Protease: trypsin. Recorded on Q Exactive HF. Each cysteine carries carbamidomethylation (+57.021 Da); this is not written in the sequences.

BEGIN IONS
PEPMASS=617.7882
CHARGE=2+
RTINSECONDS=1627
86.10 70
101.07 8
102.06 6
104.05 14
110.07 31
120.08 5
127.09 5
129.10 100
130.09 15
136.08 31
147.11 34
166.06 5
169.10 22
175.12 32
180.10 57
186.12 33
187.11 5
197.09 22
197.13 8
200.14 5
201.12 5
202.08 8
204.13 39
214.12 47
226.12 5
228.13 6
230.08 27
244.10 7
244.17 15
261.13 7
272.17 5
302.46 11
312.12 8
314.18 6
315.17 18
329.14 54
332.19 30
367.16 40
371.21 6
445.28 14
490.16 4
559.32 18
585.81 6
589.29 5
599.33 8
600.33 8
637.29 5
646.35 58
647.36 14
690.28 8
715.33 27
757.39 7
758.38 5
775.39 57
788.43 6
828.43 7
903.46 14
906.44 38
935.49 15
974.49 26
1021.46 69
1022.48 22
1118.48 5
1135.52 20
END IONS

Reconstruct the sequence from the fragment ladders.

Precursor (2+) at m/z 617.7882: neutral mass 1233.562 Da.

y ladder (C-terminus first), start = water + proton (19.018):
y1 147.11: +128.09 = K
y2 204.13: +57.02 = G
y3 332.19: +128.06 = Q
y4 445.28: +113.09 = L/I
y5 559.32: +114.04 = N
y6 646.35: +87.03 = S
y7 775.39: +129.04 = E
y8 906.44: +131.05 = M
y9 1021.46: +115.02 = D
The last y ion falls 213.11 short of MH+, which corresponds to maybe G + R, or N + V; order not shown

b ladder as read from the N-terminus, with a proton (1.007) as the base:
b2 214.12: +213.11 = maybe G + R, or N + V; order not shown
b3 329.14: +115.02 = D

Result: [gap 213.11]DMESNLQGK, incomplete where a mass is shown. L stands for leucine or isoleucine, which have the same mass.

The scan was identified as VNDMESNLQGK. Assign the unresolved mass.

The gap of 213.11 is VN, calculated 213.111.
Its calculated mass is 1233.566 Da, and the precursor gives 1233.562.

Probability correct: 0.99
Peak assignments:
m/z 129.10: y1-H2O
m/z 86.10: immonium L/I
m/z 1021.46: y9
m/z 646.35: y6
m/z 775.39: y7
m/z 329.14: b3
m/z 214.12: b2
m/z 204.13: y2
m/z 906.44: y8
m/z 147.11: y1
m/z 186.12: a2
m/z 332.19: y3
m/z 230.08: int(ND)
m/z 197.09: b2-NH3
m/z 315.17: y3-NH3
m/z 559.32: y5
m/z 130.09: y1-NH3
m/z 104.05: immonium M
m/z 445.28: y4
m/z 312.12: b3-NH3
m/z 101.07: immonium Q
m/z 202.08: int(SN)
m/z 757.39: y7-H2O
m/z 102.06: immonium E
m/z 228.13: int(NL)
m/z 314.18: y3-H2O
m/z 1118.48: y10-NH3
m/z 187.11: y2-NH3
m/z 200.14: int(NL-CO)
m/z 490.16: int(NDME)